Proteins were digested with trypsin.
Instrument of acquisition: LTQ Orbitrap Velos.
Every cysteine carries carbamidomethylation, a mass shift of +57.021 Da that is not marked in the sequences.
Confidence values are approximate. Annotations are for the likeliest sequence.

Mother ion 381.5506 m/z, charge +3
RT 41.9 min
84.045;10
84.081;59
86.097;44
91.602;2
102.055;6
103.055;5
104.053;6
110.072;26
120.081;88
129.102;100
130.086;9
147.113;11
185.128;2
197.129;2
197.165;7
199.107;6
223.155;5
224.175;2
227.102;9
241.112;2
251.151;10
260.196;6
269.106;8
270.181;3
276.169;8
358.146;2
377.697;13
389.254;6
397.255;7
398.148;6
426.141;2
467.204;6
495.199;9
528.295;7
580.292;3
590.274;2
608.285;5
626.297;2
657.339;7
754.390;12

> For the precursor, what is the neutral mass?
1141.630 Da = 3 × (m/z − 1.00728).

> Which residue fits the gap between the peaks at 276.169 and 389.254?
Observed 113.085, residue mass 113.084, matched to leucine or isoleucine (L/I).

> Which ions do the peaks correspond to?
147.113: y1 +K; 260.196: y2 +L; 397.255: y3 +H; 528.295: y4 +M; 657.339: y5 +E; 754.390: y6 +P; 377.697: y6^2+; 276.169: b2 +FK; 389.254: b3 +I; 129.102: y1-18; 130.086: y1-17; 199.107: internal PE-28; 223.155: internal HL-28; 227.102: internal PE; 241.112: internal MH-28; 251.151: internal HL; 269.106: internal MH; 398.148: internal EMH; 495.199: internal PEMH; 608.285: internal PEMHL; 84.045: E-18 immonium; 84.081: K-17 immonium; 86.097: L/I immonium; 102.055: E immonium; 104.053: M immonium; 110.072: H immonium; 120.081: F immonium

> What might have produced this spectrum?
- FKIPEMHLK | firm